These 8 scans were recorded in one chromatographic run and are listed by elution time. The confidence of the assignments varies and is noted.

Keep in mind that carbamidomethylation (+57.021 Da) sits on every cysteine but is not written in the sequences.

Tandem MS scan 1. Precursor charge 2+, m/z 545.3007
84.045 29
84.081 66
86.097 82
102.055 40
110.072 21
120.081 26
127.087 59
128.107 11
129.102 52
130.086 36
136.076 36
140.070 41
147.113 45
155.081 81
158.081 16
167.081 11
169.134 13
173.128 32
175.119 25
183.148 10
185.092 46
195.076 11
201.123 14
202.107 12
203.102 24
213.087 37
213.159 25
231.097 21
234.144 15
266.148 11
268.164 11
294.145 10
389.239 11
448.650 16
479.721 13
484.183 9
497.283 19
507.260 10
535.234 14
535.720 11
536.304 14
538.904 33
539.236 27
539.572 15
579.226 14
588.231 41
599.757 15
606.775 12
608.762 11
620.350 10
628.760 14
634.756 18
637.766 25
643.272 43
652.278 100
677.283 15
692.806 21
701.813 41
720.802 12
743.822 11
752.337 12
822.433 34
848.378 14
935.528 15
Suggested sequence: GPLSQAFLEK (near certain)
Modifications: none; Intensity explained: 36%; Bond coverage: 5 of 9; Residues the ladder does not order: G1-P2, S4-A6, L8-E9
Annotated peaks:
84.045 29 immonium E-18
84.081 66 immonium K-17
86.097 82 immonium L/I
102.055 40 immonium E
110.072 21 unknown
120.081 26 immonium F
127.087 59 a2
128.107 11 unknown
129.102 52 y1-18
130.086 36 y1-17
136.076 36 unknown
140.070 41 unknown
147.113 45 y1
155.081 81 b2
158.081 16 unknown
167.081 11 unknown
169.134 13 unknown
173.128 32 unknown
175.119 25 unknown
183.148 10 unknown
185.092 46 unknown
195.076 11 unknown
201.123 14 unknown
202.107 12 unknown
203.102 24 unknown
213.087 37 unknown
213.159 25 unknown
231.097 21 unknown
234.144 15 unknown
266.148 11 unknown
268.164 11 b3
294.145 10 unknown
389.239 11 y3
448.650 16 unknown
479.721 13 unknown
484.183 9 unknown
497.283 19 unknown
507.260 10 unknown
535.234 14 unknown
535.720 11 unknown
536.304 14 y4
538.904 33 unknown
539.236 27 unknown
539.572 15 unknown
579.226 14 unknown
588.231 41 unknown
599.757 15 unknown
606.775 12 unknown
608.762 11 unknown
620.350 10 unknown
628.760 14 unknown
634.756 18 unknown
637.766 25 unknown
643.272 43 unknown
652.278 100 unknown
677.283 15 unknown
692.806 21 unknown
701.813 41 unknown
720.802 12 unknown
743.822 11 unknown
752.337 12 unknown
822.433 34 y7
848.378 14 unknown
935.528 15 unknown

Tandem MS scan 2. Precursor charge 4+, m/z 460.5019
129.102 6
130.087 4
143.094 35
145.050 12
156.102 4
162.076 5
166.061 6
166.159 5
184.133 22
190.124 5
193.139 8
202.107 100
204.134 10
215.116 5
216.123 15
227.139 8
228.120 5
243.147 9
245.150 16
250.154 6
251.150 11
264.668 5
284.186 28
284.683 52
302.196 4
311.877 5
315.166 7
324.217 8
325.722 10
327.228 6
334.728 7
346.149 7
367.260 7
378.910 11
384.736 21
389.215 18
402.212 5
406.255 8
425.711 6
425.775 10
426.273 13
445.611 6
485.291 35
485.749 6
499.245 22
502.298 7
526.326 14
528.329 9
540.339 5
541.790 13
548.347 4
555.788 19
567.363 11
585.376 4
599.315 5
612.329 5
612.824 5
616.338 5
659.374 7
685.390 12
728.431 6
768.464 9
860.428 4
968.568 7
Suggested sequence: IHNDVDRFLINLGQGK (near certain)
Modifications: none; Intensity explained: 16%; Bond coverage: 8 of 15; Residues the ladder does not order: I1-H2, N3-R7, G13-Q14, G15-K16
Annotated peaks:
129.102 6 y1-18
130.087 4 y1-17
143.094 35 unknown
145.050 12 unknown
156.102 4 unknown
162.076 5 unknown
166.061 6 unknown
166.159 5 unknown
184.133 22 unknown
190.124 5 unknown
193.139 8 unknown
202.107 100 unknown
204.134 10 y2
215.116 5 unknown
216.123 15 unknown
227.139 8 unknown
228.120 5 unknown
243.147 9 unknown
245.150 16 unknown
250.154 6 unknown
251.150 11 b2
264.668 5 unknown
284.186 28 unknown
284.683 52 unknown
302.196 4 unknown
311.877 5 unknown
315.166 7 y3-17
324.217 8 unknown
325.722 10 unknown
327.228 6 unknown
334.728 7 unknown
346.149 7 unknown
367.260 7 unknown
378.910 11 unknown
384.736 21 unknown
389.215 18 y4
402.212 5 unknown
406.255 8 unknown
425.711 6 b7(2+)
425.775 10 unknown
426.273 13 unknown
445.611 6 unknown
485.291 35 unknown
485.749 6 unknown
499.245 22 b8(2+)
502.298 7 y5
526.326 14 unknown
528.329 9 unknown
540.339 5 unknown
541.790 13 unknown
548.347 4 unknown
555.788 19 b9(2+)
567.363 11 unknown
585.376 4 unknown
599.315 5 y6-17
612.329 5 b10(2+)
612.824 5 unknown
616.338 5 y6
659.374 7 unknown
685.390 12 unknown
728.431 6 unknown
768.464 9 unknown
860.428 4 unknown
968.568 7 unknown

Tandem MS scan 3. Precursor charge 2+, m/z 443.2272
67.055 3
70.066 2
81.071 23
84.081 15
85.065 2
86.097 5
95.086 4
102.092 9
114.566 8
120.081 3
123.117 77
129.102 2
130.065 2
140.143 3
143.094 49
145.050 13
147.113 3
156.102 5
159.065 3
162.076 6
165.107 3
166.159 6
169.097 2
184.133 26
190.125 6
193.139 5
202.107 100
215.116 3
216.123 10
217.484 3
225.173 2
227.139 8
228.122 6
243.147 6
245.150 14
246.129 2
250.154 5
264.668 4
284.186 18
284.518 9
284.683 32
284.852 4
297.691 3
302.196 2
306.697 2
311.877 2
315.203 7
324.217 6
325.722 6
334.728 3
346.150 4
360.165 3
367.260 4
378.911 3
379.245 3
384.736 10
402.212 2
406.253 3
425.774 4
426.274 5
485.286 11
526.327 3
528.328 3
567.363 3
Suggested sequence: (+42.01)-NWLDPAK (likely)
Annotated peaks:
67.055 3 unknown
70.066 2 immonium P
81.071 23 unknown
84.081 15 immonium K-17
85.065 2 unknown
86.097 5 immonium L/I
95.086 4 unknown
102.092 9 unknown
114.566 8 unknown
120.081 3 unknown
123.117 77 unknown
129.102 2 y1-18
130.065 2 unknown
140.143 3 unknown
143.094 49 unknown
145.050 13 unknown
147.113 3 y1
156.102 5 unknown
159.065 3 unknown
162.076 6 unknown
165.107 3 unknown
166.159 6 unknown
169.097 2 unknown
184.133 26 unknown
190.125 6 unknown
193.139 5 unknown
202.107 100 unknown
215.116 3 unknown
216.123 10 unknown
217.484 3 unknown
225.173 2 unknown
227.139 8 unknown
228.122 6 unknown
243.147 6 unknown
245.150 14 unknown
246.129 2 unknown
250.154 5 unknown
264.668 4 unknown
284.186 18 unknown
284.518 9 unknown
284.683 32 unknown
284.852 4 unknown
297.691 3 unknown
302.196 2 unknown
306.697 2 unknown
311.877 2 unknown
315.203 7 y3
324.217 6 unknown
325.722 6 unknown
334.728 3 unknown
346.150 4 unknown
360.165 3 unknown
367.260 4 unknown
378.911 3 unknown
379.245 3 unknown
384.736 10 unknown
402.212 2 unknown
406.253 3 unknown
425.774 4 unknown
426.274 5 unknown
485.286 11 unknown
526.327 3 unknown
528.328 3 unknown
567.363 3 unknown

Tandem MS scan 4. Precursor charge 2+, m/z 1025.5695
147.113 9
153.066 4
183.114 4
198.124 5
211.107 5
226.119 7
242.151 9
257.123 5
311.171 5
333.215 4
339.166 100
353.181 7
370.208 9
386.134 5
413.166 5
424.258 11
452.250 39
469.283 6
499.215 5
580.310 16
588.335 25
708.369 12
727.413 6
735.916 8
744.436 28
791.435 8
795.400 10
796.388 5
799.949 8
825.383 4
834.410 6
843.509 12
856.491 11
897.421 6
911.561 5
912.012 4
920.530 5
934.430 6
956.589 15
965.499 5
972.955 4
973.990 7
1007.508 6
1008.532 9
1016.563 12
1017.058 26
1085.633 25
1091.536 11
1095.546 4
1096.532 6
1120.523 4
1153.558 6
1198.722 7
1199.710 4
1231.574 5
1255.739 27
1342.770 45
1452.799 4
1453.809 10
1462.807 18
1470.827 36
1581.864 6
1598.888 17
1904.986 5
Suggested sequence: QVQLQQSGPQLVRPGTSVK (near certain)
Modifications: none; Intensity explained: 57%; Bond coverage: 9 of 18; Residues the ladder does not order: Q1-V2, Q3-L4, Q6-Q10, P14-T16, S17-V18
Annotated peaks:
147.113 9 y1
153.066 4 unknown
183.114 4 unknown
198.124 5 internal-PQ-28
211.107 5 b2-17
226.119 7 internal-PQ
242.151 9 internal-QL
257.123 5 internal-QQ
311.171 5 unknown
333.215 4 y3
339.166 100 b3-17
353.181 7 unknown
370.208 9 internal-QLQ
386.134 5 unknown
413.166 5 unknown
424.258 11 unknown
452.250 39 b4-17
469.283 6 b4
499.215 5 unknown
580.310 16 b5-17
588.335 25 y6
708.369 12 b6-17
727.413 6 y14(2+)
735.916 8 unknown
744.436 28 y7
791.435 8 y15(2+)
795.400 10 b7-17
796.388 5 unknown
799.949 8 b15-18(2+)
825.383 4 unknown
834.410 6 unknown
843.509 12 y8
856.491 11 unknown
897.421 6 unknown
911.561 5 unknown
912.012 4 y17(2+)
920.530 5 unknown
934.430 6 unknown
956.589 15 y9
965.499 5 unknown
972.955 4 unknown
973.990 7 unknown
1007.508 6 unknown
1008.532 9 unknown
1016.563 12 precursor-18(2+)
1017.058 26 precursor-17(2+)
1085.633 25 unknown
1091.536 11 unknown
1095.546 4 unknown
1096.532 6 unknown
1120.523 4 unknown
1153.558 6 unknown
1198.722 7 unknown
1199.710 4 unknown
1231.574 5 unknown
1255.739 27 unknown
1342.770 45 unknown
1452.799 4 unknown
1453.809 10 y14
1462.807 18 b13
1470.827 36 unknown
1581.864 6 y15
1598.888 17 b15-18
1904.986 5 unknown

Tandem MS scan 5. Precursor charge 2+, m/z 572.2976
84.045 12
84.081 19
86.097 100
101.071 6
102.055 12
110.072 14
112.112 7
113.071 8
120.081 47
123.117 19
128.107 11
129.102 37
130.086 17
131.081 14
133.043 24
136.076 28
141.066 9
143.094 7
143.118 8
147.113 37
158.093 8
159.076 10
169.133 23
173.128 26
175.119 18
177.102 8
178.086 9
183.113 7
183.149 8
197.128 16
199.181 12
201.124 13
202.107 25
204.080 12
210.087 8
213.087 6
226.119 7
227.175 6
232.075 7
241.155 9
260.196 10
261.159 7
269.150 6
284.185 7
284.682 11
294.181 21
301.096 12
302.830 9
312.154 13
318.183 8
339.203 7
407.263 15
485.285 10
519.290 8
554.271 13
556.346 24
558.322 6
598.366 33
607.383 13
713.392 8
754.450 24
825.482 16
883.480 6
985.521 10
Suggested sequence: GTCAFSILFK (near certain)
Modifications: only the fixed ones; Intensity explained: 44%; Bond coverage: 7 of 9; Residues the ladder does not order: G1-T2, S6-I7
Annotated peaks:
84.045 12 unknown
84.081 19 immonium K-17
86.097 100 immonium L/I
101.071 6 unknown
102.055 12 unknown
110.072 14 unknown
112.112 7 unknown
113.071 8 unknown
120.081 47 immonium F
123.117 19 unknown
128.107 11 unknown
129.102 37 y1-18
130.086 17 y1-17
131.081 14 a2
133.043 24 immonium C(cam)
136.076 28 unknown
141.066 9 b2-18
143.094 7 unknown
143.118 8 unknown
147.113 37 y1
158.093 8 unknown
159.076 10 b2
169.133 23 unknown
173.128 26 unknown
175.119 18 unknown
177.102 8 unknown
178.086 9 unknown
183.113 7 unknown
183.149 8 unknown
197.128 16 unknown
199.181 12 unknown
201.124 13 unknown
202.107 25 unknown
204.080 12 unknown
210.087 8 unknown
213.087 6 unknown
226.119 7 unknown
227.175 6 unknown
232.075 7 unknown
241.155 9 unknown
260.196 10 unknown
261.159 7 unknown
269.150 6 unknown
284.185 7 unknown
284.682 11 unknown
294.181 21 y2
301.096 12 b3-18
302.830 9 unknown
312.154 13 unknown
318.183 8 unknown
339.203 7 unknown
407.263 15 y3
485.285 10 unknown
519.290 8 unknown
554.271 13 unknown
556.346 24 unknown
558.322 6 unknown
598.366 33 unknown
607.383 13 y5
713.392 8 unknown
754.450 24 y6
825.482 16 y7
883.480 6 unknown
985.521 10 y8

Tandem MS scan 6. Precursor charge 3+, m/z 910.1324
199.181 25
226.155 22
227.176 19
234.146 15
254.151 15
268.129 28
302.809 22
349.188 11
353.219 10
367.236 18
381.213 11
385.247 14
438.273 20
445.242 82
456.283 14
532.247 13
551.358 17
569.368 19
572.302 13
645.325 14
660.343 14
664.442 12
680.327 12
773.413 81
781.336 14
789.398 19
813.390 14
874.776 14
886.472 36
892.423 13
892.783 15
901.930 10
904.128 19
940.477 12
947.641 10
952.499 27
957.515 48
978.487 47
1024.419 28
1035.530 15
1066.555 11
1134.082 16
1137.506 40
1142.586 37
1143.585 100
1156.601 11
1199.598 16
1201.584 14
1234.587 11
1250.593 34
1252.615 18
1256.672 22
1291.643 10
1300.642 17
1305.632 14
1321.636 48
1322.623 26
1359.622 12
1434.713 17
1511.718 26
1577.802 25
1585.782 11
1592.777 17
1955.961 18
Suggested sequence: KPTTTMIPDVDCLLWAIGRDPNSK (near certain)
Modifications: only the fixed ones; Intensity explained: 52%; Bond coverage: 15 of 23; Residues the ladder does not order: T4-M6, P8-D11, G18-D20, P21-N22
Annotated peaks:
199.181 25 internal-LL-28
226.155 22 b2
227.176 19 internal-LL
234.146 15 y2
254.151 15 unknown
268.129 28 unknown
302.809 22 unknown
349.188 11 unknown
353.219 10 unknown
367.236 18 unknown
381.213 11 unknown
385.247 14 unknown
438.273 20 unknown
445.242 82 y4
456.283 14 unknown
532.247 13 unknown
551.358 17 unknown
569.368 19 unknown
572.302 13 y10(2+)
645.325 14 internal-PTTTMI
660.343 14 b6
664.442 12 unknown
680.327 12 b12(2+)
773.413 81 b7
781.336 14 unknown
789.398 19 unknown
813.390 14 unknown
874.776 14 unknown
886.472 36 y8
892.423 13 unknown
892.783 15 unknown
901.930 10 unknown
904.128 19 precursor-18(3+)
940.477 12 y9-17
947.641 10 unknown
952.499 27 unknown
957.515 48 y9
978.487 47 b17(2+)
1024.419 28 unknown
1035.530 15 unknown
1066.555 11 b10-18
1134.082 16 b20-17(2+)
1137.506 40 unknown
1142.586 37 b20(2+)
1143.585 100 y10
1156.601 11 unknown
1199.598 16 b11
1201.584 14 y21(2+)
1234.587 11 unknown
1250.593 34 unknown
1252.615 18 unknown
1256.672 22 y11
1291.643 10 b23(2+)
1300.642 17 y23(2+)
1305.632 14 unknown
1321.636 48 unknown
1322.623 26 unknown
1359.622 12 b12
1434.713 17 unknown
1511.718 26 unknown
1577.802 25 unknown
1585.782 11 b14
1592.777 17 unknown
1955.961 18 b17

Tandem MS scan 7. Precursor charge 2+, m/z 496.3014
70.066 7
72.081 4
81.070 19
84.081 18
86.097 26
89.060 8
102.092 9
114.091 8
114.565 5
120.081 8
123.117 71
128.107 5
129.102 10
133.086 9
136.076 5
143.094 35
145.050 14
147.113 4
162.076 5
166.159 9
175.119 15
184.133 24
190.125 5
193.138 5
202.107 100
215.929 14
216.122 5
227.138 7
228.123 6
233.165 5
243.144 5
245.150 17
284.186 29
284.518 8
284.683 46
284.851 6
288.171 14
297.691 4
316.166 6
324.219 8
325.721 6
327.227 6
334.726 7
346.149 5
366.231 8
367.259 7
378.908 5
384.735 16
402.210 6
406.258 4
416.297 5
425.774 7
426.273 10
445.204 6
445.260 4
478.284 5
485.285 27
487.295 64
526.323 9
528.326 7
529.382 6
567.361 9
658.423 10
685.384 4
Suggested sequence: LFLDSLRK (toss-up)
Annotated peaks:
70.066 7 unknown
72.081 4 unknown
81.070 19 unknown
84.081 18 immonium K-17
86.097 26 immonium L/I
89.060 8 unknown
102.092 9 unknown
114.091 8 unknown
114.565 5 unknown
120.081 8 immonium F
123.117 71 unknown
128.107 5 unknown
129.102 10 y1-18
133.086 9 unknown
136.076 5 unknown
143.094 35 unknown
145.050 14 unknown
147.113 4 y1
162.076 5 unknown
166.159 9 unknown
175.119 15 unknown
184.133 24 unknown
190.125 5 unknown
193.138 5 unknown
202.107 100 unknown
215.929 14 unknown
216.122 5 unknown
227.138 7 unknown
228.123 6 unknown
233.165 5 a2
243.144 5 unknown
245.150 17 unknown
284.186 29 unknown
284.518 8 unknown
284.683 46 unknown
284.851 6 unknown
288.171 14 unknown
297.691 4 unknown
316.166 6 unknown
324.219 8 unknown
325.721 6 unknown
327.227 6 unknown
334.726 7 unknown
346.149 5 unknown
366.231 8 y6(2+)
367.259 7 unknown
378.908 5 unknown
384.735 16 unknown
402.210 6 unknown
406.258 4 unknown
416.297 5 y3
425.774 7 unknown
426.273 10 unknown
445.204 6 unknown
445.260 4 unknown
478.284 5 unknown
485.285 27 unknown
487.295 64 precursor-18(2+)
526.323 9 unknown
528.326 7 unknown
529.382 6 unknown
567.361 9 unknown
658.423 10 unknown
685.384 4 unknown

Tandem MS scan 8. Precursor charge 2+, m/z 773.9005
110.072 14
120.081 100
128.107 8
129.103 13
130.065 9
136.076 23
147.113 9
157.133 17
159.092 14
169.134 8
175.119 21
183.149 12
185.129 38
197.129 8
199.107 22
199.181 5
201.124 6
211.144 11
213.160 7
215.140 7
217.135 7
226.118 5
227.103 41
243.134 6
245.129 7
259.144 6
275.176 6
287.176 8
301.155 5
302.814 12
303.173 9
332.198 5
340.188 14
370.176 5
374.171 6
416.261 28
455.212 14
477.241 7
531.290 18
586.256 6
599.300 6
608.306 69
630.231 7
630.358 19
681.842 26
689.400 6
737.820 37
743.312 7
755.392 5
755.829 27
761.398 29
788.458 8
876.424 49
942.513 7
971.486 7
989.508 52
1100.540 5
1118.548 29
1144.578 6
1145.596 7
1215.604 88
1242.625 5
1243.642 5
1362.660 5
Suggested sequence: LAFPELDMVDLQR (near certain)
Modifications: none; Intensity explained: 68%; Bond coverage: 10 of 12; Residues the ladder does not order: L1-A2, L11-Q12
Annotated peaks:
110.072 14 unknown
120.081 100 immonium F
128.107 8 unknown
129.103 13 unknown
130.065 9 unknown
136.076 23 unknown
147.113 9 unknown
157.133 17 a2
159.092 14 unknown
169.134 8 unknown
175.119 21 y1
183.149 12 unknown
185.129 38 b2
197.129 8 unknown
199.107 22 internal-PE-28
199.181 5 unknown
201.124 6 unknown
211.144 11 unknown
213.160 7 unknown
215.140 7 internal-EL-28
217.135 7 internal-FP-28
226.118 5 unknown
227.103 41 internal-PE
243.134 6 internal-EL
245.129 7 internal-FP
259.144 6 unknown
275.176 6 unknown
287.176 8 unknown
301.155 5 unknown
302.814 12 unknown
303.173 9 unknown
332.198 5 b3
340.188 14 internal-PEL
370.176 5 unknown
374.171 6 internal-FPE
416.261 28 y3
455.212 14 internal-PELD
477.241 7 unknown
531.290 18 y4
586.256 6 internal-PELDM
599.300 6 y10-18(2+)
608.306 69 y10(2+)
630.231 7 unknown
630.358 19 y5
681.842 26 y11(2+)
689.400 6 unknown
737.820 37 unknown
743.312 7 unknown
755.392 5 unknown
755.829 27 unknown
761.398 29 y6
788.458 8 unknown
876.424 49 y7
942.513 7 unknown
971.486 7 unknown
989.508 52 y8
1100.540 5 y9-18
1118.548 29 y9
1144.578 6 unknown
1145.596 7 unknown
1215.604 88 y10
1242.625 5 unknown
1243.642 5 unknown
1362.660 5 y11

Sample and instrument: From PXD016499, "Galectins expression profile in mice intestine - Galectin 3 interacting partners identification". In terms of species, the sample is from Mus musculus. Recorded for this sample: strain: C57BL/6; material: jejunum enterocytes. The peptides result from digestion with trypsin. Precursors were fragmented using HCD.